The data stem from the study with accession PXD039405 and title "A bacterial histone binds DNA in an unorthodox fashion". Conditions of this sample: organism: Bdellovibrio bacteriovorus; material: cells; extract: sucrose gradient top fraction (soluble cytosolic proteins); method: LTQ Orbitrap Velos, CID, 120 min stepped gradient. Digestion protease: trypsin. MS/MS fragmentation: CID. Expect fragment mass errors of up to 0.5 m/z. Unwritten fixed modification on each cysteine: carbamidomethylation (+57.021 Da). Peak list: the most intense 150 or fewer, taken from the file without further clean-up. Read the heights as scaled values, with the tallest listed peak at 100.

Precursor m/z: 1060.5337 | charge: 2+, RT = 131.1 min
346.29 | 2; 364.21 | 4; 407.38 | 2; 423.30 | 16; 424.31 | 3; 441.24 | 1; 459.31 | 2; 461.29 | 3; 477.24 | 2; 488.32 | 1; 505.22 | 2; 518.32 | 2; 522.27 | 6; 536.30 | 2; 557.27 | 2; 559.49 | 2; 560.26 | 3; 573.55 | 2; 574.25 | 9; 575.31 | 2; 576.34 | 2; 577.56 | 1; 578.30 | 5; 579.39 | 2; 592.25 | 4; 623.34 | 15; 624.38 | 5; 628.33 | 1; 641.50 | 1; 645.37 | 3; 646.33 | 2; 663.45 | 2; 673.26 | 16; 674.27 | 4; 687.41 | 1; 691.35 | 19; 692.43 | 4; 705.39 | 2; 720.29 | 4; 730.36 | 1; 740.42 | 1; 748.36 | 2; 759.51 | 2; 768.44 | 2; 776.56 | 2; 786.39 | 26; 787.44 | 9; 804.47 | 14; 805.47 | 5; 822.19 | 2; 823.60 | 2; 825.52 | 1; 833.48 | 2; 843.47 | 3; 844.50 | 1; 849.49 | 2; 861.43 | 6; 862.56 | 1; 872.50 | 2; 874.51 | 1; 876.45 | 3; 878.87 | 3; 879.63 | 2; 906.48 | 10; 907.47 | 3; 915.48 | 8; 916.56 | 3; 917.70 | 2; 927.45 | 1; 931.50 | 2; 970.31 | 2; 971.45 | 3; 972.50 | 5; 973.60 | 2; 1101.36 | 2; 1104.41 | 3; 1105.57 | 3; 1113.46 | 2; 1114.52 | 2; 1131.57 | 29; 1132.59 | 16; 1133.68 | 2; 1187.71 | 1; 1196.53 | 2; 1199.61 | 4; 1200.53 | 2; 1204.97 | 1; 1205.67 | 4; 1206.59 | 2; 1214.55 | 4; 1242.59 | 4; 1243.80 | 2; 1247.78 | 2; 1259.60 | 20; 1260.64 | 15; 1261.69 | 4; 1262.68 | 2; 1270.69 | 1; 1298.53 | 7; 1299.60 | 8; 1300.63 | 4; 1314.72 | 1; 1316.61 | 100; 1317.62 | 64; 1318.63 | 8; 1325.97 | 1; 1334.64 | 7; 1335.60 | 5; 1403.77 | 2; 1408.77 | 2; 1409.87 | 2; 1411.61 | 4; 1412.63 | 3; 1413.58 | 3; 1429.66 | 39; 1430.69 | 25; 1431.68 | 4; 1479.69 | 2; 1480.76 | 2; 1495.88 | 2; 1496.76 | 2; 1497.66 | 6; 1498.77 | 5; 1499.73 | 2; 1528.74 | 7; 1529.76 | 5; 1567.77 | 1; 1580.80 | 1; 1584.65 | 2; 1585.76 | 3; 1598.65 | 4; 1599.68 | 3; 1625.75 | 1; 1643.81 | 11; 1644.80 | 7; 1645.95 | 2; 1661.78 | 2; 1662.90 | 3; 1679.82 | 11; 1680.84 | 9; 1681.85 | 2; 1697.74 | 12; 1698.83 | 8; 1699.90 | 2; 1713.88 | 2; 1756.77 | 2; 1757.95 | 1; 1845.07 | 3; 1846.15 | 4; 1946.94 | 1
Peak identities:
423.30 y3
522.27 y4
623.34 y5
786.39 y6
915.48 y7
1131.57 y9
1259.60 y10
1316.61 y11
1429.66 y12
1528.74 y13
1643.81 y14
364.21 b3
592.25 b5
691.35 b6
804.47 b7
861.43 b8
1104.41 b10
1205.67 b11
1334.64 b12
1497.66 b13
1598.65 b14
1697.74 b15
1114.52 y9-NH3
1242.59 y10-NH3
1298.53 y11-H2O
1299.60 y11-NH3
1411.61 y12-H2O
346.29 b3-H2O
574.25 b5-H2O
673.26 b6-H2O
843.47 b8-H2O
971.45 b9-H2O
972.50 b9-NH3
1479.69 b13-H2O
1480.76 b13-NH3
1679.82 b15-H2O
663.45 a6
776.56 a7
424.31 y3 M+1
575.31 b5-H2O M+1
624.38 y5 M+1
674.27 b6-H2O M+1
692.43 b6 M+1
787.44 y6 M+1
805.47 b7 M+1
844.50 b8-H2O M+1
862.56 b8 M+1
916.56 y7 M+1
973.60 b9-NH3 M+1
1105.57 b10 M+1
1132.59 y9 M+1
1206.59 b11 M+1
1260.64 y10 M+1
1300.63 y11-NH3 M+1
1317.62 y11 M+1
1335.60 b12 M+1
1430.69 y12 M+1
1498.77 b13 M+1
1529.76 y13 M+1
1599.68 b14 M+1
1644.80 y14 M+1
1698.83 b15 M+1
Likeliest peptide: SYLIDVIGQDTEYTVFTR
ID confidence: firm
Other possibilities: none
Modifications: none | Elemental formula: C96H146N22O32 | Precursor mass error: +2.6 ppm | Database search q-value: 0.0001